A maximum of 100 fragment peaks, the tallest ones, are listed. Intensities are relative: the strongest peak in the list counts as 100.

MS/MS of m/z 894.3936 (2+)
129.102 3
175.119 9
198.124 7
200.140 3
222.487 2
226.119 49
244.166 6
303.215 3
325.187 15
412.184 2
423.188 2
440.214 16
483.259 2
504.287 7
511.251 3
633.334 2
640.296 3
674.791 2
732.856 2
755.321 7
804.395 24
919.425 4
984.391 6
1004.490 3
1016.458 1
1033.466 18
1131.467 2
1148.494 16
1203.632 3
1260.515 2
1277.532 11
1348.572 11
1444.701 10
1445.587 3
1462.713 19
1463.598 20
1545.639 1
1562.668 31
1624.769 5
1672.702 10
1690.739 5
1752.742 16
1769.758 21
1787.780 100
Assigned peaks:
175.119,y1 +R
303.215,y2 +K
504.287,y4 +SN
633.334,y5 +E
804.395,y7 +GN
919.425,y8 +D
1033.466,y9 +N
1148.494,y10 +D
1277.532,y11 +E
1348.572,y12 +A
674.791,y12^2
1463.598,y13 +D
1562.668,y14 +V
1690.739,y15 +Q
226.119,b2 +PQ
325.187,b3 +V
440.214,b4 +D
511.251,b5 +A
640.296,b6 +E
755.321,b7 +D
984.391,b9 +ND
1131.467,y10-NH3
1260.515,y11-NH3
1445.587,y13-H2O
1545.639,y14-NH3
1672.702,y15-H2O
423.188,b4-NH3
198.124,a2
483.259,a5
1787.780,precursor
Peptide: PQVDAEDNDGNESNKR
ID confidence: 99%
Elemental formula: C69H110N24O32; Calculated monoisotopic mass: 1786.7718 Da; Precursor error: +0.5 ppm; Neutral mass: 1786.773 Da; Order not fixed by the main ion series: G10-N11, S13-N14

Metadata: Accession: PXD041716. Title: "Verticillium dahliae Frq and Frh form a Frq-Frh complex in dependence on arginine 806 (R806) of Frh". Organism of origin: Verticillium dahliae JR2. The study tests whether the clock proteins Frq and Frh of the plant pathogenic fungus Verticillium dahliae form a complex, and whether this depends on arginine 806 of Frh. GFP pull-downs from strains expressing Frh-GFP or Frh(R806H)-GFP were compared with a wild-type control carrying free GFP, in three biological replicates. Conditions of this sample: strain: JR2; material: mycelium; medium: simulated xylem medium; time: 2 days; extract: GFP pull-down eluate. Enzyme used for proteolysis: trypsin. MS instrument: Q Exactive HF. Fragment peaks have been charge-reduced to 1+ wherever their charge could be determined.